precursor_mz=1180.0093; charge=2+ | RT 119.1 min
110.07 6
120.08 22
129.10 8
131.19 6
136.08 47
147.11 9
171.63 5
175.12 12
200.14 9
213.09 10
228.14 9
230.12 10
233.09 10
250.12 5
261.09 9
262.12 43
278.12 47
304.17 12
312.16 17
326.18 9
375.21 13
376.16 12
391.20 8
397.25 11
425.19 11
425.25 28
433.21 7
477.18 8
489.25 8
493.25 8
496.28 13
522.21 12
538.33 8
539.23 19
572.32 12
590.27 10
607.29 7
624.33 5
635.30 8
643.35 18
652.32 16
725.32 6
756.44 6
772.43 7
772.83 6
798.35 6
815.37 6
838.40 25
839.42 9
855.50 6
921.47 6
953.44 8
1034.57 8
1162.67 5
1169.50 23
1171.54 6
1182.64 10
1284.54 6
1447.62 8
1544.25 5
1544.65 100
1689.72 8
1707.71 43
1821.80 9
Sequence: YNFNIYPYDSEDLYEEER
Confidence: 99%
Modified residues: none; Elemental formula: C107H143N23O38; Calculated monoisotopic mass: 2357.9964 Da; Matched intensity: 66%; Cleavages seen: 14 of 17; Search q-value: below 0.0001; Species: Candida albicans; Observed mass: 2358.004 Da; Stretches of unproven order: Y1-N2, S10-E11, Y14-E15
Peaks accounted for:
- 175.12: y1 +R
- 304.17: y2 +E
- 433.21: y3 +E
- 725.32: y5 +YE
- 838.40: y6 +L
- 953.44: y7 +D
- 1169.50: y9 +SE
- 1284.54: y10 +D
- 1447.62: y11 +Y
- 1544.65: y12 +P
- 772.83: y12 2+
- 1707.71: y13 +Y
- 278.12: b2 +YN
- 425.19: b3 +F
- 539.23: b4 +N
- 652.32: b5 +I
- 815.37: b6 +Y
- 1689.72: y13-H2O
- 261.09: b2-NH3
- 522.21: b4-NH3
- 635.30: b5-NH3
- 798.35: b6-NH3
- 250.12: a2
- 200.14: int(NI-CO)
- 228.14: int(NI)
- 262.12: int(NF)
- 375.21: int(FNI)
- 376.16: int(NFN)
- 391.20: int(NIY)
- 489.25: int(NFNI)
- 120.08: Imm-F
- 136.08: Imm-Y

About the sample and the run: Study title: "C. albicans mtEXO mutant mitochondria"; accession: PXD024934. In terms of species, the sample is from Candida albicans. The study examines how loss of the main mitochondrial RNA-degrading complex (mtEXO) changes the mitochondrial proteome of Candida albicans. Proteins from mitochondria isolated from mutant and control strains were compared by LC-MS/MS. Experimental condition: material: isolated mitochondria; extract: FASP trypsin digest. Digest: trypsin. How were the spectra acquired? On LTQ Orbitrap Elite, using HCD.